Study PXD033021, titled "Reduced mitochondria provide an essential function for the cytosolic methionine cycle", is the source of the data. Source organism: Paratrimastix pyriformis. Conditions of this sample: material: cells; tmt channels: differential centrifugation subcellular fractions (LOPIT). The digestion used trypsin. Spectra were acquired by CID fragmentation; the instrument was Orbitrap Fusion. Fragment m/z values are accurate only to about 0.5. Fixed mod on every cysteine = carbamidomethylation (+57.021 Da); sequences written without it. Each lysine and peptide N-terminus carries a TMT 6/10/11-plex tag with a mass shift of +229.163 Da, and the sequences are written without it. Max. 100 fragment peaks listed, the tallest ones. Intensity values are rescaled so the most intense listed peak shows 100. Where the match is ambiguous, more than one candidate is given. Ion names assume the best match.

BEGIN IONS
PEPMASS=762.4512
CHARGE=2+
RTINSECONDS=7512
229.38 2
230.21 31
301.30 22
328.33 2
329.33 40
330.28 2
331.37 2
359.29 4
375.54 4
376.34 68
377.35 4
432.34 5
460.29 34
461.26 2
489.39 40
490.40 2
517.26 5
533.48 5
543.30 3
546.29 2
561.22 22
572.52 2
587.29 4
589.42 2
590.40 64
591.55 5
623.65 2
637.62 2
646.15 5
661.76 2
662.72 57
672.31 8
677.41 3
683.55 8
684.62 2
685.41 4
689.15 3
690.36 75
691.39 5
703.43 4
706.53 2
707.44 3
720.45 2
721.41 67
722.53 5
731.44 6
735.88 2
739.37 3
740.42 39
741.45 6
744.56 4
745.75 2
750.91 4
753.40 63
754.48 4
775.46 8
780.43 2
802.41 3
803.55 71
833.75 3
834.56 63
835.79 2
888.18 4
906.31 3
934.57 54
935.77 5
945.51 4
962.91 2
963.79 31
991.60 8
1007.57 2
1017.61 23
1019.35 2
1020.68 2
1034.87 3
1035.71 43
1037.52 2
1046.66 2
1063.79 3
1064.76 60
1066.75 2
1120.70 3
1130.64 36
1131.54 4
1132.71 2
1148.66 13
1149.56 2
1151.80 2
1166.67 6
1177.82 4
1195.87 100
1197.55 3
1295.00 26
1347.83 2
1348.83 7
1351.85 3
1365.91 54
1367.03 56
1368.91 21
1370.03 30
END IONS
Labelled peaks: {"y1": 376.34, "y2": 489.39, "y3": 590.40, "y4": 721.41, "y5": 834.56, "y6": 963.79, "y7": 1064.76, "y8": 1195.87, "b1": 329.33, "b2": 460.29, "b3": 561.22, "b4": 690.36, "b5": 803.55, "b6": 934.57, "b7": 1035.71, "b8": 1148.66, "y1-NH3": 359.29, "y3-H2O": 572.52, "y4-H2O": 703.43, "y7-H2O": 1046.66, "y8-H2O": 1177.82, "b3-H2O": 543.30, "b4-H2O": 672.31, "b7-H2O": 1017.61, "b8-H2O": 1130.64, "a1": 301.30, "a2": 432.34, "a3": 533.48, "a5": 775.46, "a7": 1007.57, "a8": 1120.70, "parent-H2O 2+": 753.40, "y1 13C": 377.35, "b2 13C": 461.26, "y2 13C": 490.40, "y3 13C": 591.55, "b4 13C": 691.39, "y4 13C": 722.53, "b6 13C": 935.77, "b8-H2O 13C": 1131.54, "b8 13C": 1149.56}
ID: VMTELMTIK 0.99
Modified residues: only the fixed ones
Elemental formula: C62[13C]8H124N12[15N]2O18S2
Theoretical neutral mass: 1522.8869 Da
Precursor error: +0.7 ppm
Intensity explained: 69%
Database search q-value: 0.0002
Protein match: Neurofilament triplet l (PAPYR_1711, A0ABQ8UR48)
Protein positions: 1610-1618
Taxon: Paratrimastix pyriformis
Precursor neutral mass: 1522.888 Da
Order not fixed by the main ion series: none